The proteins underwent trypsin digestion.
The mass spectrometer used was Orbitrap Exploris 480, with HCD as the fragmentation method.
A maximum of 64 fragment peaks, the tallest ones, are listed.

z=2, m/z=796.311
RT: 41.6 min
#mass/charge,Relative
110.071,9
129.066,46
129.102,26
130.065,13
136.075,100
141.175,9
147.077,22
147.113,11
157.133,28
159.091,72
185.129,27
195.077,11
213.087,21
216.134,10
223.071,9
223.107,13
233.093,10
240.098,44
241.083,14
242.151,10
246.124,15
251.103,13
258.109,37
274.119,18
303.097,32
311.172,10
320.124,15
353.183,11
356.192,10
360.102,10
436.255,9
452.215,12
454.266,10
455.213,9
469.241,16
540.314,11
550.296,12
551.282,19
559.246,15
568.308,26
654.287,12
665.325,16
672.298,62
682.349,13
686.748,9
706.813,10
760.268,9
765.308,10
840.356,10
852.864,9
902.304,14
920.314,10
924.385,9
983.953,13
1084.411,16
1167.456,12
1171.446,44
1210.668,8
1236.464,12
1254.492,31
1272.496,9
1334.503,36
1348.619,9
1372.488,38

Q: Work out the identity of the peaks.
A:
320.124: y2 +WD
672.298: y6
924.385: y8 +DH
1084.411: y9 +C(cam)
1171.446: y10 +S
1334.503: y11 +Y
258.109: b2 +EQ
920.314: b7
1272.496: b11
654.287: y6-18
240.098: b2-18
241.083: b2-17
902.304: b7-18
1167.456: b10-18
1254.492: b11-18
223.107: int YS-28
233.093: int YS-18
246.124: int SW-28
251.103: int YS
274.119: int SW
353.183: int PPAS
110.071: imm. H
136.075: imm. Y
159.091: imm. W

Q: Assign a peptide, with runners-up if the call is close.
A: EQYSC(cam)DHPPASWD
Reliability: confident, 99%

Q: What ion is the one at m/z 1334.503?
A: Identity of m/z 1334.503: y11 - the last 11 residues (YSCDHPPASWD), charge 1+.

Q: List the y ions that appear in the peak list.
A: y2, y6, y8, y9, y10 and y11.